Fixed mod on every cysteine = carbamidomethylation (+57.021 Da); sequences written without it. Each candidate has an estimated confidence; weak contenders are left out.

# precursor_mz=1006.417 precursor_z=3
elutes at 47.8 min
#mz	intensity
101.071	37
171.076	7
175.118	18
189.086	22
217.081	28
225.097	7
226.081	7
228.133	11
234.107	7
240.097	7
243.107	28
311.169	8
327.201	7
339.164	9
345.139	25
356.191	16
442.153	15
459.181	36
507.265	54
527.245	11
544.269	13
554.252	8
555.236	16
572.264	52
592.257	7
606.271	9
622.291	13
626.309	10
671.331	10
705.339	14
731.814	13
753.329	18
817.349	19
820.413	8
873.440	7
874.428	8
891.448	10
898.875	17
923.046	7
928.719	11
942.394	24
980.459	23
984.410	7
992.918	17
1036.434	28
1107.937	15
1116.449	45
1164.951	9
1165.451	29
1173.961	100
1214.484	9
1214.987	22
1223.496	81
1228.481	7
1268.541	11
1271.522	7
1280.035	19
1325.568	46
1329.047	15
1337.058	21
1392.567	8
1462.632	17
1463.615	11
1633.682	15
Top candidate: SEQNLVDCSTSYGNHGCQGGLMDNAFR - 0.90
Formula: C121H185N39O46S3
Specificity: one end was not made by the enzyme
Peak identities: y1 = 175.118 | y4 = 507.265 | y5 = 622.291 | y6 = 753.329 | y9 = 980.459 | y11 = 1268.541 | y12 = 1325.568 | y13 = 1462.632 | y13(2+) = 731.814 | y15 = 1633.682 | y15(2+) = 817.349 | y16(2+) = 898.875 | y17(2+) = 942.394 | y18(2+) = 992.918 | y19(2+) = 1036.434 | y20(2+) = 1116.449 | y21(2+) = 1173.961 | y22(2+) = 1223.496 | y23(2+) = 1280.035 | y24(2+) = 1337.058 | b2 = 217.081 | b3 = 345.139 | b4 = 459.181 | b5 = 572.264 | b6 = 671.331 | y18-NH3(2+) = 984.410 | y20-NH3(2+) = 1107.937 | y21-H2O(2+) = 1164.951 | y21-NH3(2+) = 1165.451 | y22-H2O(2+) = 1214.484 | y22-NH3(2+) = 1214.987 | y23-NH3(2+) = 1271.522 | y25-NH3(2+) = 1392.567 | b4-NH3 = 442.153 | b5-H2O = 554.252 | b5-NH3 = 555.236 | a2 = 189.086 | a5 = 544.269 | int. NL = 228.133 | int. QN = 243.107 | int. NLV = 327.201 | int. QNL = 356.191 | imm(Q) = 101.071

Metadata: Organism: Actinia fragacea. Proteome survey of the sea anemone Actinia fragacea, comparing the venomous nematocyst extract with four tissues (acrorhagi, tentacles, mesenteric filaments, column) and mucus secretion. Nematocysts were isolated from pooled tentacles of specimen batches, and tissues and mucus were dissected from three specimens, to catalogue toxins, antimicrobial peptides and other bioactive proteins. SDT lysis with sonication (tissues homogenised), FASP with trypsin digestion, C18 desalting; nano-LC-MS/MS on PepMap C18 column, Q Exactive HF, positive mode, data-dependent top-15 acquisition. Conditions of this sample: extract: SDT buffer protein extract, trypsin digest. The protein sample was treated with trypsin for digestion. Run on Q Exactive HF.